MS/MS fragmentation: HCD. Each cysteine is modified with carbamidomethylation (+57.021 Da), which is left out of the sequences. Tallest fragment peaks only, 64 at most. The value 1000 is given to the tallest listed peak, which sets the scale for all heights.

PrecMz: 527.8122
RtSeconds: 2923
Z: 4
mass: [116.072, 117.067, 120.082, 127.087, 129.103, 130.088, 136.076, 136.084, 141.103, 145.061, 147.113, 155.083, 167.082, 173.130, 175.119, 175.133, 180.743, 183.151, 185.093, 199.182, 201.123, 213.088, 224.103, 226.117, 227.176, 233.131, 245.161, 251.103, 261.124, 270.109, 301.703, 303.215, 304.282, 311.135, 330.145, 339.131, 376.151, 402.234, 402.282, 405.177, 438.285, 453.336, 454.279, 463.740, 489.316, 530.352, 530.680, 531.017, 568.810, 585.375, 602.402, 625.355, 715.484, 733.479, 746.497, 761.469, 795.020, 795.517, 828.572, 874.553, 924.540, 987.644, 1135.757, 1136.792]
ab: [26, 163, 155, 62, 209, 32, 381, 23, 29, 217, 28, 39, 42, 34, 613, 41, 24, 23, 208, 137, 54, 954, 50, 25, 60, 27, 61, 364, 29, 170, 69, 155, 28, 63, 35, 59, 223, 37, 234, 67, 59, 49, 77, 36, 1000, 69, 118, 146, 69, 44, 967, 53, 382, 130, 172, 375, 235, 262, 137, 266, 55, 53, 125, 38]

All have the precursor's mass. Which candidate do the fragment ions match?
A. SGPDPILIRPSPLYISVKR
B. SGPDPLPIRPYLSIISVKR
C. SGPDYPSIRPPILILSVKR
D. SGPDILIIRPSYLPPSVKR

Select C (SGPDYPSIRPPILILSVKR). Matched b and y ions per candidate: 8 for A, 9 for B, 14 for C and 6 for D.

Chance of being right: 99%
Assignments:
| m/z | ion |
|---|---|
| 175.119 | y1 |
| 303.215 | y2 |
| 402.282 | y3 |
| 489.316 | y4 |
| 245.161 | y4²⁺ |
| 602.402 | y5 |
| 301.703 | y5²⁺ |
| 715.484 | y6 |
| 828.572 | y7 |
| 1135.757 | y10 |
| 746.497 | y13²⁺ |
| 795.020 | y14²⁺ |
| 530.352 | y14³⁺ |
| 145.061 | b2 |
| 585.375 | y5-NH3 |
| 224.103 | b3-H2O |
| 339.131 | b4-H2O |
| 117.067 | a2 |
| 127.087 | int(GP-CO) |
| 155.083 | int(GP) |
| 167.082 | int(PS-H2O) |
| 173.130 | int(SI-CO) |
| 185.093 | int(PS) |
| 199.182 | int(IL-CO) |
| 201.123 | int(SI) |
| 213.088 | int(PD) |
| 227.176 | int(IL) |
| 233.131 | int(YP-CO) |
| 261.124 | int(YP) |
| 270.109 | int(GPD) |
| 376.151 | int(PDY) |
| 454.279 | int(PSIR) |
| 136.076 | Y immonium |
| 795.517 | y14²⁺ 13C |